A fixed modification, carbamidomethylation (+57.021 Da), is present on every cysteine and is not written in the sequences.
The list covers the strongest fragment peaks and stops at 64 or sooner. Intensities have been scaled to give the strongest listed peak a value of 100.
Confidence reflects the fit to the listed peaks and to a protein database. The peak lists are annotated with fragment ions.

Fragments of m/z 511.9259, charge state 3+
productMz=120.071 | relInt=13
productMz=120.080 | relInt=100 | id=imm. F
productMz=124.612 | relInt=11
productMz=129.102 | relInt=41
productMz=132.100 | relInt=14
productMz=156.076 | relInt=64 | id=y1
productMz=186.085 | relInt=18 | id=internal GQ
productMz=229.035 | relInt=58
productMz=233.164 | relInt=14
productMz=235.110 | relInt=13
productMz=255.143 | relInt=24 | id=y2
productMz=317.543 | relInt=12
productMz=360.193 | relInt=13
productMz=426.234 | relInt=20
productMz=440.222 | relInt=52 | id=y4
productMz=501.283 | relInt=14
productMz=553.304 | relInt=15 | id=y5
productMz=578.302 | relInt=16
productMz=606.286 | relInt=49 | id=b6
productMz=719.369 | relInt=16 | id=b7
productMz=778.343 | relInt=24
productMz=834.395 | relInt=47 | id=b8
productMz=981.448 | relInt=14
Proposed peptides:
  KSGEGFIDFIGQVH, very high
Precursor mass error: -4.2 ppm | Share of listed intensity explained: 58% | Bond coverage: 7 of 13 | Observed mass: 1532.756 Da

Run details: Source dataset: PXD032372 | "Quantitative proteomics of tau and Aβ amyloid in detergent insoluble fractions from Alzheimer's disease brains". Species of origin: Homo sapiens. Recorded for this sample: material: frontal cortex; clinical group: Alzheimer's disease. Enzymatic digestion was performed using Lys-N. Instrument: Orbitrap Eclipse, HCD.